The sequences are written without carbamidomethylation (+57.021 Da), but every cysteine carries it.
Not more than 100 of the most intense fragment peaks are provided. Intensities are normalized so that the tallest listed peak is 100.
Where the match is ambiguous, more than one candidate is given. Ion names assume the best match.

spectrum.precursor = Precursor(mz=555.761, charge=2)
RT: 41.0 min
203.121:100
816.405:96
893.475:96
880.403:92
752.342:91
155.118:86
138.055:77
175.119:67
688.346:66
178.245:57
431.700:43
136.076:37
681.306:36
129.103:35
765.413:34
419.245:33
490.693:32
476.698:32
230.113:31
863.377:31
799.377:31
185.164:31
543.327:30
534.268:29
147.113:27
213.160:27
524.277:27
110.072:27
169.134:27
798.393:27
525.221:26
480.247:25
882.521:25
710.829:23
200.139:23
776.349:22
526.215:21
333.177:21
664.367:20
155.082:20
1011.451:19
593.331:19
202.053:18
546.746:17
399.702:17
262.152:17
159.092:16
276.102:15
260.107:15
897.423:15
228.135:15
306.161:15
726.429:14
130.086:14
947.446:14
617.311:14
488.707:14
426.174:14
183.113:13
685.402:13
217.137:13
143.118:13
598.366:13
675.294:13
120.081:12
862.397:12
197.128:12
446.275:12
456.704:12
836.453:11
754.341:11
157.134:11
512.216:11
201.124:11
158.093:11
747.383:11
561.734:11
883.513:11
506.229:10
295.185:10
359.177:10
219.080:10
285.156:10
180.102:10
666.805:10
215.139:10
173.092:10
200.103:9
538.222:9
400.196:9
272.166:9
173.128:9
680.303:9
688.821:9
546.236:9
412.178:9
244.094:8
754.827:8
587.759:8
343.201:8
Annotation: y1 175.119 | y2 306.161 | y3 419.245 | y4 534.268 | y5 681.306 | y6 752.342 | y7 880.403 | y8 1011.451 | y8++ 506.229 | b3 359.177 | y1-NH3 158.093 | y5-CH4SO 617.311 | y6-CH4SO 688.346 | y7-CH4SO 816.405 | y7-H2O 862.397 | y7-NH3 863.377 | y7-H2O++ 431.700 | y8-CH4SO 947.446 | a2 203.121 | precursor-H2O++ 546.746
Match: VMQAM(+15.99)DLMR (0.99)
Mods: oxidation on M5; Chemical formula: C44H79N13O14S3; Calculated monoisotopic mass: 1109.5032 Da; Cleavages seen: 8 of 8; Neutral mass: 1109.507 Da; Order not fixed by the main ion series: none
Another precursor seems to contribute: AM(+15.99)GATALFGEK [z=2] - y1 147.113 | b2 219.080 | b3 276.102 | y3 333.177 | y4 480.247 | y5 593.331 | y6 664.367 | y7 765.413 | y8 836.453 | y9 893.475

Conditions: The sample under study is from Moorella thermoacetica ATCC 39073. Sample conditions: strain: ATCC 39073. The proteins underwent trypsin digestion. For these measurements the instrument was Orbitrap Fusion Lumos and fragmentation was done by HCD.